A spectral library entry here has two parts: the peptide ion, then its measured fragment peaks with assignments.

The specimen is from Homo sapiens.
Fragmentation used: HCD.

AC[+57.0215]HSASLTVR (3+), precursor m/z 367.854
110.071 22 Imm-H
115.086 4
129.102 5
136.075 4
143.117 6
149.044 4
158.092 6 y1-NH3
173.128 24 SL-CO internal
175.119 37 y1
201.123 9 SL internal
225.098 7 HS internal
241.102 6
250.107 11
257.159 6 y2-NH3
260.113 6
274.187 27 y2
289.130 4
293.622 4
298.096 13 C[+57.0215]H internal
299.060 4
331.208 6
332.647 4
350.168 5
365.155 5
375.235 100 y3
426.733 4 y8-H2O++
435.743 4 y8++
438.154 6 b4-H2O
456.165 13 b4
488.318 25 y4
506.751 6 y9-H2O++
509.192 7 b5-H2O
515.758 4 y9++
525.185 4
527.200 6 b5
557.338 7 y5-H2O
575.350 17 y5
596.223 21 b6-H2O
614.234 17 b6
733.416 10 y7
Chance of being right: 99%